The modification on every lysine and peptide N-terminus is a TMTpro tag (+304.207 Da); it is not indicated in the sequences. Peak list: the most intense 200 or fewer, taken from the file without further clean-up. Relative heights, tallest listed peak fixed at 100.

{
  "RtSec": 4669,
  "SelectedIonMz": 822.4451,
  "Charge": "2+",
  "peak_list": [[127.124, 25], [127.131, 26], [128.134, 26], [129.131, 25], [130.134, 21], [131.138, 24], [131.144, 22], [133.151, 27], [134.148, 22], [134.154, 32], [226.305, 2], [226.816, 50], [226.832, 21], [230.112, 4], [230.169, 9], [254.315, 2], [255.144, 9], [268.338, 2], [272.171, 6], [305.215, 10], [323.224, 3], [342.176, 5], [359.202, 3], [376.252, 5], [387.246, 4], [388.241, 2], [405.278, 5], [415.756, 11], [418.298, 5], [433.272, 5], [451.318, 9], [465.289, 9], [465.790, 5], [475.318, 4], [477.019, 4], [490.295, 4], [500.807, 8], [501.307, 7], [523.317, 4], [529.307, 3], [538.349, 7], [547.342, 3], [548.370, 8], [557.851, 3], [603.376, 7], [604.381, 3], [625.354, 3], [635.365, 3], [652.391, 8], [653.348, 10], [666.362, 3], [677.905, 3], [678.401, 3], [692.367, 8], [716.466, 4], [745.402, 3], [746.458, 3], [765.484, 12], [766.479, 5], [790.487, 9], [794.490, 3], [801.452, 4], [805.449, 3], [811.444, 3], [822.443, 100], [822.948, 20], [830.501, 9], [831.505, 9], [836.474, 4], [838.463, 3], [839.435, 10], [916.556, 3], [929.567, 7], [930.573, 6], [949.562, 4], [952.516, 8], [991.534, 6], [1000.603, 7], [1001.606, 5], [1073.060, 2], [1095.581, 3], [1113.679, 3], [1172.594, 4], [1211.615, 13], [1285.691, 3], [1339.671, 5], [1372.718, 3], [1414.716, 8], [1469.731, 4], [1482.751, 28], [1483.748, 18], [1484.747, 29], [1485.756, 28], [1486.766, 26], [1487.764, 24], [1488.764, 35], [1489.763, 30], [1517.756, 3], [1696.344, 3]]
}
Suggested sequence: QGYWIYGLSPR (confident)
Formula: C72[13C]7H115N17[15N]2O19 | Intensity explained: 46% | From protein: RNA methyltransferase, TrmH family, group (Bd2995, Q6MIZ9) | Taxon: Bdellovibrio bacteriovorus | Neutral mass: 1642.876 Da
Fragment ions:
y2	272.171
y3	359.202
y5	529.307
y6	692.367
y7	805.449
y8	991.534
y10	1211.615
b1	433.272
b2	490.295
b4	839.435
b5	952.516
b7	1172.594
b8	1285.691
b9	1372.718
y2-NH3	255.144
y3-NH3	342.176
a1	405.278
a3	625.354
a4	811.444
precursor++	822.443
intact tag	305.215
tag reporter	127.124
tag reporter	127.131
tag reporter	128.134
tag reporter	129.131
tag reporter	130.134
tag reporter	131.138
tag reporter	131.144
tag reporter	133.151
tag reporter	134.148
tag reporter	134.154
precursor++ 13C	822.948

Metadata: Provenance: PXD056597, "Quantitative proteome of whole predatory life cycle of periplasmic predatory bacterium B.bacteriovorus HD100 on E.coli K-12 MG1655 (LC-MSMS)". The sample material stems from Bdellovibrio bacteriovorus HD100. Experimental condition: strain: HD100 and K-12 MG1655; material: cell pellet; genotype: wild type; medium: Ca/HEPES buffer. Enzymatic digestion was performed using trypsin. Spectra were acquired on Orbitrap Fusion Lumos.